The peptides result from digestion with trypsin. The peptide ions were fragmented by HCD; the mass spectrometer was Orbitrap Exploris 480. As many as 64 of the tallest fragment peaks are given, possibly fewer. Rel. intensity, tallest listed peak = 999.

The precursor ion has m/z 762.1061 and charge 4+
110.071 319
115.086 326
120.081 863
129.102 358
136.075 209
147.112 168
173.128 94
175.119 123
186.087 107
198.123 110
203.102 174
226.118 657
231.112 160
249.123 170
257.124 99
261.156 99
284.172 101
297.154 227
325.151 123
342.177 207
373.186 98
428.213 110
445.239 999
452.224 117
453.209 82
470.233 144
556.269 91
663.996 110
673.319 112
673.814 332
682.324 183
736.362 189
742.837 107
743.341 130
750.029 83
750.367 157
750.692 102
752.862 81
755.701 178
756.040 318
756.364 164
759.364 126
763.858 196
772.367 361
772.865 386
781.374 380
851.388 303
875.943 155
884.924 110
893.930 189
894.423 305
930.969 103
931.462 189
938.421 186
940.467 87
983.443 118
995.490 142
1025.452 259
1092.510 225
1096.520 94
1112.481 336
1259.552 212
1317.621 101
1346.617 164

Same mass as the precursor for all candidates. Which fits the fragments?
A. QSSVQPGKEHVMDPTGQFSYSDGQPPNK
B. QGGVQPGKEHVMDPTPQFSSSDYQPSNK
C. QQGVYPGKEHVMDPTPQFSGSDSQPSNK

Answer: B
The matched b and y ions number 3 for A, 16 for B and 7 for C.

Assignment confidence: almost certain
Marked peaks:
445.239,y4
120.081,immonium F
226.118,int. QP
772.865,b15-NH3^2
781.374,b15^2
772.367,b15-H2O^2
129.102,y1-H2O
1112.481,y10
673.814,b13-NH3^2
110.071,immonium H
894.423,b17^2 M+1
851.388,y7
1025.452,y9
1259.552,y11
136.075,immonium Y
342.177,b4
893.930,b17^2
736.362,y6
938.421,y8
682.324,b13^2
147.112,y1
1346.617,b13-NH3
470.233,b5
743.341,y13^2 M+1
325.151,b4-NH3
452.224,b5-H2O
673.319,b13-H2O^2
884.924,b17-H2O^2
198.123,int. QP-CO
428.213,y4-NH3
742.837,y13^2
186.087,b2
261.156,y2
373.186,int. PQF
556.269,y5-NH3
453.209,b5-NH3